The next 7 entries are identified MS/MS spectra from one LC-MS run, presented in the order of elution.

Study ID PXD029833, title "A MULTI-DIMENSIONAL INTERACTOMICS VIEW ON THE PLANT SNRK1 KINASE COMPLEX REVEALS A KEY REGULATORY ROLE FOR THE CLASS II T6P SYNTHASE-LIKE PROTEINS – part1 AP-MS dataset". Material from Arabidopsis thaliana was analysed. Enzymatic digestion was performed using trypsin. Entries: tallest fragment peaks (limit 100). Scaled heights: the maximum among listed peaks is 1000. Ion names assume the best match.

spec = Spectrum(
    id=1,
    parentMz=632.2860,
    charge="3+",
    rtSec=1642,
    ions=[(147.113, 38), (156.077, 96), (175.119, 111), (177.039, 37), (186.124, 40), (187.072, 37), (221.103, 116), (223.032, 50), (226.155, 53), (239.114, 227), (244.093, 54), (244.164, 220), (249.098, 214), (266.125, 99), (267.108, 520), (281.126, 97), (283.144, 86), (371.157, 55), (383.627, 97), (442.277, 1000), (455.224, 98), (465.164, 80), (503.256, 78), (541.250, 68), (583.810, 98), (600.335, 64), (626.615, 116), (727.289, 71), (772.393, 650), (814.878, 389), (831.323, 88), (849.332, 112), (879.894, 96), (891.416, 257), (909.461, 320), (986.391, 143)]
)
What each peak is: 175.119: y1, 442.277: y4, 772.393: y7, 909.461: y8, 455.224: y8^2, 814.878: y15^2, 267.108: b2, 849.332: b8, 986.391: b9, 727.289: b13^2, 249.098: b2-H2O, 831.323: b8-H2O, 239.114: a2, 626.615: precursor-NH3^3, 244.093: QN(+0.98) internal
Sequences that fit:
1. HESSSYSAHHSQN(+0.98)GPIR: 90%
Modifications: deamidation on N13
Precursor mass error: +0.4 ppm
Order taken from the database: H1-E2, S3-A8, S11-N13, G14-I16

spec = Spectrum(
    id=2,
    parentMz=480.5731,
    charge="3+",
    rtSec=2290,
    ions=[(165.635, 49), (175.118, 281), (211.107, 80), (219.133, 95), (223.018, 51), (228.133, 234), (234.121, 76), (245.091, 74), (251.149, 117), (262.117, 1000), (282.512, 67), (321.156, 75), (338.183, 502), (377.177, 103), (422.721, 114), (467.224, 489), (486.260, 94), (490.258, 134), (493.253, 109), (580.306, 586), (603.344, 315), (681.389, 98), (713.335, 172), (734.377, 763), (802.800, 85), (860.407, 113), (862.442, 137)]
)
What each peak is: 175.118: y1, 338.183: y2, 467.224: y3, 580.306: y4, 251.149: b2, 493.253: b4, 713.335: b6, 860.407: b7, 321.156: y2-NH3
Sequences that fit:
1. LHQNYGFIEYR: 99%
Modifications: none
Precursor mass error: -1.3 ppm
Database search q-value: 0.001
Peptide ends: one end was not made by the enzyme
Order taken from the database: L1-H2, Q3-N4, Y5-G6

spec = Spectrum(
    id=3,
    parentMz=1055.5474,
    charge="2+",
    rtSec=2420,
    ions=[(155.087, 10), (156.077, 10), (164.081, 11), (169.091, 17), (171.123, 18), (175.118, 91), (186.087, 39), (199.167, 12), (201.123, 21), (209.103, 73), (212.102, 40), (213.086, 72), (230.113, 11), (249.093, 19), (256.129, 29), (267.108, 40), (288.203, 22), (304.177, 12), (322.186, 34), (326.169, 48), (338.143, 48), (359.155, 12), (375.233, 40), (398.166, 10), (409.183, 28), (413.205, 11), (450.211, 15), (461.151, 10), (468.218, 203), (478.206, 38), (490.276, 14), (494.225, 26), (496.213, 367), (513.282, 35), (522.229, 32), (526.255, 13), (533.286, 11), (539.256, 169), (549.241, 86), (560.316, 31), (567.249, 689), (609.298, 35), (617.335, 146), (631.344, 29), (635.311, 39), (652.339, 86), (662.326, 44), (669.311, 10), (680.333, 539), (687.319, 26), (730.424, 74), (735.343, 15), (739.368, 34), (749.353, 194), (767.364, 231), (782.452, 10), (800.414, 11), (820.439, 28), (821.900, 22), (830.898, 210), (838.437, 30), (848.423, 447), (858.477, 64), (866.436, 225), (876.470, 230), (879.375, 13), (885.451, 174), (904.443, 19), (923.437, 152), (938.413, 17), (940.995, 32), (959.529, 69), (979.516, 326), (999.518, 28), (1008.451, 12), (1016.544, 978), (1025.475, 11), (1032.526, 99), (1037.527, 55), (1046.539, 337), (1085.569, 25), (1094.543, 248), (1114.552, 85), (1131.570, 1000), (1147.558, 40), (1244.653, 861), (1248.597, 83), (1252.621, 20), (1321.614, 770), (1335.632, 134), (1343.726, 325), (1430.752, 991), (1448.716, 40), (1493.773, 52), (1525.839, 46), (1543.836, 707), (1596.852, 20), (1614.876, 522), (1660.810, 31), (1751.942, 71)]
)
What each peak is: 175.118: y1, 288.203: y2, 375.233: y3, 560.316: y5, 617.335: y6, 730.424: y7, 858.477: y8, 959.529: y9, 1016.544: y10, 1131.570: y11, 1244.653: y12, 1343.726: y13, 1430.752: y14, 1543.836: y15, 1614.876: y16, 1751.942: y17, 876.470: y17^2, 940.995: y18^2, 230.113: b3, 359.155: b4, 496.213: b5, 567.249: b6, 680.333: b7, 767.364: b8, 866.436: b9, 979.516: b10, 1094.543: b11, 1252.621: b13, 999.518: y10-NH3, 1114.552: y11-NH3, 1525.839: y15-H2O, 1596.852: y16-H2O, 212.102: b3-H2O, 478.206: b5-H2O, 549.241: b6-H2O, 662.326: b7-H2O, 749.353: b8-H2O, 848.423: b9-H2O, 539.256: b11-NH3^2, 468.218: a5, 652.339: a7, 739.368: a8, 838.437: a9, 1046.539: precursor-H2O^2, 186.087: GQ internal, 201.123: LS internal, 209.103: HA internal, 267.108: EH internal, 322.186: HAL internal, 338.143: AEH internal, 409.183: AEHA internal
Sequences that fit:
1. ASAEHALSVLN(+0.98)GTQLGGQSIR: 99%
Modifications: deamidation on N11
Precursor mass error: -0.6 ppm
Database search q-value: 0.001
Order taken from the database: A1-A3, G17-Q18

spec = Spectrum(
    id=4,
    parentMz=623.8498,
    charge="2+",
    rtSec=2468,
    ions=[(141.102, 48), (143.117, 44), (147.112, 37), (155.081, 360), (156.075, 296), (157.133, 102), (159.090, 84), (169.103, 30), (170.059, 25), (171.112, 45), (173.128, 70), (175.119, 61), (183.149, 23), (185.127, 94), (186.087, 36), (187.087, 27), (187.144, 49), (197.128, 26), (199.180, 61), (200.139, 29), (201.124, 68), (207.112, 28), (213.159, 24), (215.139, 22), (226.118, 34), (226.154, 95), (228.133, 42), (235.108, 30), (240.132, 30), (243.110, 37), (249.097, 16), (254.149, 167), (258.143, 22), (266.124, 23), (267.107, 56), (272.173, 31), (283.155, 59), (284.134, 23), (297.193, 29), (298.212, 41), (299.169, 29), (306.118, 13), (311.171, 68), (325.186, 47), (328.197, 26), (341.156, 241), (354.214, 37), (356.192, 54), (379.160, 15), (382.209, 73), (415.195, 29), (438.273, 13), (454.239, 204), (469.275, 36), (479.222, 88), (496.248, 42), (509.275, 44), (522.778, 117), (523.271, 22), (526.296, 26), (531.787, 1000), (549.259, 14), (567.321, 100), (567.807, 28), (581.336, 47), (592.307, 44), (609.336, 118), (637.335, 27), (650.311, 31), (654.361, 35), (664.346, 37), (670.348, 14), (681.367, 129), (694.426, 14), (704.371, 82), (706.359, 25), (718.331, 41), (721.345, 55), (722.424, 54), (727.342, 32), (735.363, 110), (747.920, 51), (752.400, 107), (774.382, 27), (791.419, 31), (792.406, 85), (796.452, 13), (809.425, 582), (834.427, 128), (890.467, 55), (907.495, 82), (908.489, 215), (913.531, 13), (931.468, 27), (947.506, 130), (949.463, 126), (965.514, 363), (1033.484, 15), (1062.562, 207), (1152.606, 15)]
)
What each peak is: 156.075: y1, 284.134: y2, 341.156: y3, 454.239: y4, 567.321: y5, 681.367: y6, 752.400: y7, 809.425: y8, 908.489: y9, 965.514: y10, 1062.562: y11, 531.787: y11^2, 185.127: b2, 438.273: b5, 266.124: y2-H2O, 267.107: y2-NH3, 664.346: y6-NH3, 792.406: y8-NH3, 523.271: y11-NH3^2, 157.133: a2, 143.117: LG-CO internal, 155.081: PG internal, 171.112: LG internal, 186.087: AN internal, 200.139: NL-CO internal, 226.118: APG internal, 228.133: NL internal, 254.149: PGV internal, 299.169: ANL internal, 311.171: PGVG internal, 325.186: APGV internal, 356.192: GANL internal, 382.209: PGVGA internal, 496.248: PGVGAN internal
Sequences that fit:
1. IAPGVGANLLGQH: 99%
Modifications: none
Precursor mass error: +1.7 ppm
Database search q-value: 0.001
Peptide ends: one end was not made by the enzyme
Order taken from the database: I1-A2

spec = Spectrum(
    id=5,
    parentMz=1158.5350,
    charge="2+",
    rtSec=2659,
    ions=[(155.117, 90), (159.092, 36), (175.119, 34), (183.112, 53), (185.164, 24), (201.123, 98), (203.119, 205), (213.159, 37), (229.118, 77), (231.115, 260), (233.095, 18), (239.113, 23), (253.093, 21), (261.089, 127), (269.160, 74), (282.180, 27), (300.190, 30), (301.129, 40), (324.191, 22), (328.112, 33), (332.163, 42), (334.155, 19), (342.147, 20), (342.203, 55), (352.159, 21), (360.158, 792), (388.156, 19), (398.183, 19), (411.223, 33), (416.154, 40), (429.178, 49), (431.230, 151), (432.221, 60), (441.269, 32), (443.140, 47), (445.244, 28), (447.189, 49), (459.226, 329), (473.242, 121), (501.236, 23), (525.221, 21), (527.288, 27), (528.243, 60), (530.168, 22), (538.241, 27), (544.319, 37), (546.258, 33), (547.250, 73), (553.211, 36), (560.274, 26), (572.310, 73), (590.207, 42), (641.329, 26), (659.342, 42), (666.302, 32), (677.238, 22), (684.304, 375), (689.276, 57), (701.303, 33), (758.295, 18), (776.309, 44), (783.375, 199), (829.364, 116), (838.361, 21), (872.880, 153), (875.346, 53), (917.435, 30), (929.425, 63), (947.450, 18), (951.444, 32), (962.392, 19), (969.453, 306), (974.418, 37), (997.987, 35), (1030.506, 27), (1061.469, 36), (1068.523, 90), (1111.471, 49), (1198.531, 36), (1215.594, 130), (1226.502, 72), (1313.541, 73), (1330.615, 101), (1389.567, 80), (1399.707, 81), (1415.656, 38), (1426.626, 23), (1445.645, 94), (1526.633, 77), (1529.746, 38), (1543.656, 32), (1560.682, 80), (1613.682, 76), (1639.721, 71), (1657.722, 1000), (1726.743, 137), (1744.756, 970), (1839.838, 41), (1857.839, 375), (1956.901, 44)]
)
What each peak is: 269.160: y2, 432.221: y3, 547.250: y4, 684.304: y5, 783.375: y6, 969.453: y7, 1068.523: y8, 1215.594: y9, 1330.615: y10, 1445.645: y11, 1560.682: y12, 1657.722: y13, 829.364: y13^2, 1744.756: y14, 872.880: y14^2, 1857.839: y15, 929.425: y15^2, 1956.901: y16, 231.115: b2, 360.158: b3, 459.226: b4, 572.310: b5, 659.342: b6, 666.302: y5-H2O, 951.444: y7-H2O, 1639.721: y13-H2O, 1726.743: y14-H2O, 1839.838: y15-H2O, 342.147: b3-H2O, 641.329: b6-H2O, 203.119: a2, 332.163: a3, 431.230: a4, 183.112: IS-H2O internal, 185.164: VI-CO internal, 201.123: IS internal, 213.159: VI internal, 229.118: EV internal, 233.095: ME-CO internal, 253.093: HD internal, 261.089: ME internal, 282.180: VIS-H2O internal, 300.190: VIS internal, 301.129: YH internal, 324.191: EVI-H2O internal, 328.112: PDD internal, 342.203: EVI internal, 352.159: VHD internal, 416.154: HDY internal, 443.140: PDDD internal, 473.242: MEVI internal, 538.241: WVHD internal, 553.211: HDYH internal, 590.207: PDDDF internal, 689.276: PDDDFV internal, 159.092: imm(W)
Sequences that fit:
1. VMEVISPDDDFVWVHDYHL: 99%
Modifications: none
Precursor mass error: -0.6 ppm
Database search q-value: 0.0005
Species: Arabidopsis thaliana
Peptide ends: one end was not made by the enzyme
Order taken from the database: V1-M2, H18-L19

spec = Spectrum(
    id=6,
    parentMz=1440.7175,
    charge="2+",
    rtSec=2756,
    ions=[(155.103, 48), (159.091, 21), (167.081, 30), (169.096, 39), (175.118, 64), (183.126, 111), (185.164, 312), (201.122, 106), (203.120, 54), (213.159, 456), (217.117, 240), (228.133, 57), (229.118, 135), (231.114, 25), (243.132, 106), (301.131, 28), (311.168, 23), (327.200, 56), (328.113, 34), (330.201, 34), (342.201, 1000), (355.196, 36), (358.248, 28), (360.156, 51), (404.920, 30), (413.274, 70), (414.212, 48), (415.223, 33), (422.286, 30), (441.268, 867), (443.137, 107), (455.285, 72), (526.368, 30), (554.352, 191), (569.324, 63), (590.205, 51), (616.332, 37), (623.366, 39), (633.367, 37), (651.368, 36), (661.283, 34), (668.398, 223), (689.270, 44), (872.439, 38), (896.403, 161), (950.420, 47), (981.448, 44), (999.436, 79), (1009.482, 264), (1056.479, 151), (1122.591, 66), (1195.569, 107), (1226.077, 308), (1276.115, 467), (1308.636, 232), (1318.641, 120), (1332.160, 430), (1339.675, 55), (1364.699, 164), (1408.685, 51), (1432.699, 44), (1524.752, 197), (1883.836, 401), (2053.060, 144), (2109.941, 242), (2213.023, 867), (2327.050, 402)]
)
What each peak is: 217.117: y2, 330.201: y3, 1524.752: y12, 2213.023: y18, 2327.050: y19, 213.159: b2, 342.201: b3, 441.268: b4, 554.352: b5, 668.398: b6, 1276.115: b21^2, 651.368: b6-NH3, 185.164: a2, 413.274: a4, 201.122: EV-CO internal, 203.120: MV-CO internal, 228.133: IN internal, 229.118: EV internal, 231.114: MV internal, 243.132: IE internal, 327.200: VIN internal, 328.113: PDD internal, 414.212: YHL internal, 443.137: PDDD internal, 455.285: IEVI internal, 590.205: PDDDF internal, 689.270: PDDDFV internal, 159.091: imm(W)
Sequences that fit:
1. VIEVINPDDDFVWIHDYHLMVLPT: 90%
Modifications: none
Precursor mass error: +0.0 ppm
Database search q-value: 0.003
Species: Arabidopsis thaliana
Peptide ends: one end was not made by the enzyme
Order taken from the database: V1-I2, P7-V12, W13-V21, P23-T24

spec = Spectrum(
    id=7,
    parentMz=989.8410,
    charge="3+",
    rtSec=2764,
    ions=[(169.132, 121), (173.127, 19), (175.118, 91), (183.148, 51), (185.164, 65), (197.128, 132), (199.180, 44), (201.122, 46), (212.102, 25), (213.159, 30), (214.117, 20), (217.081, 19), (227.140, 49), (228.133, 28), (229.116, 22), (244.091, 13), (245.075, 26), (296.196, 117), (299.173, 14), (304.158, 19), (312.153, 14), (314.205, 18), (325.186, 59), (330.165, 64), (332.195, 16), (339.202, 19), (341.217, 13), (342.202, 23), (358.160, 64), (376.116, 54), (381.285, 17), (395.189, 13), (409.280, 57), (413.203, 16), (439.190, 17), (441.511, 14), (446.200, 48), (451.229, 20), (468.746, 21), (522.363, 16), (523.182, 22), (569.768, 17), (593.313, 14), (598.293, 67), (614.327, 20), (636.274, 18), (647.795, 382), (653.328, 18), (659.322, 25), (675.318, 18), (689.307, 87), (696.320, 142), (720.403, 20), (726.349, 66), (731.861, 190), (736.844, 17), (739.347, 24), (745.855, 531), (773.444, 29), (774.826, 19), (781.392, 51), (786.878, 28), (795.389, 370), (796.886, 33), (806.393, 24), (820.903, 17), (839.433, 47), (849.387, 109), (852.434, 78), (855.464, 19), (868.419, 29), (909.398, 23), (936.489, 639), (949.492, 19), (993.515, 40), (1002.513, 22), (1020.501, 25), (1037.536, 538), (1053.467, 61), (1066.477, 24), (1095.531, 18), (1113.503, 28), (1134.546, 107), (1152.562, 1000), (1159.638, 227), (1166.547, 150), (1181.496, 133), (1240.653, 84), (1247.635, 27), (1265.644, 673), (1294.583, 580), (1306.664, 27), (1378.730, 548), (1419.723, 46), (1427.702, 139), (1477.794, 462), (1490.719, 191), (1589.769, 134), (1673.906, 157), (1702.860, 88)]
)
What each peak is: 175.118: y1, 304.158: y2, 451.229: y3, 598.293: y4, 726.349: y5, 839.433: y6, 936.489: y7, 468.746: y7^2, 1037.536: y8, 1152.562: y9, 1265.644: y10, 1378.730: y11, 1477.794: y12, 1673.906: y14, 1427.702: y24^2, 229.116: b2, 358.160: b3, 636.274: b5, 849.387: b7, 1294.583: b11, 647.795: b11^2, 696.320: b12^2, 1490.719: b13, 745.855: b13^2, 1589.769: b14, 795.389: b14^2, 1702.860: b15, 1020.501: y8-NH3, 1134.546: y9-H2O, 1247.635: y10-H2O, 736.844: b13-H2O^2, 786.878: b14-NH3^2, 201.122: a2, 330.165: a3, 169.132: PV-CO internal, 185.164: VL-CO internal, 197.128: PV internal, 213.159: VL internal, 217.081: DT internal, 245.075: N(+0.98)E internal, 296.196: PVV internal, 325.186: QPV internal, 339.202: PLQ internal, 342.202: LID internal, 376.116: N(+0.98)EM internal, 409.280: PVVL internal, 446.200: PGYQ internal, 522.363: PVVLI internal, 523.182: N(+0.98)EMF internal
Sequences that fit:
1. IN(+0.98)EMFGRPGYQPVVLIDTPLQFFER: 98%
Modifications: deamidation on N2
Precursor mass error: +0.4 ppm
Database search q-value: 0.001
Species: Arabidopsis thaliana
Order taken from the database: M4-F5, G6-R7, P8-Q11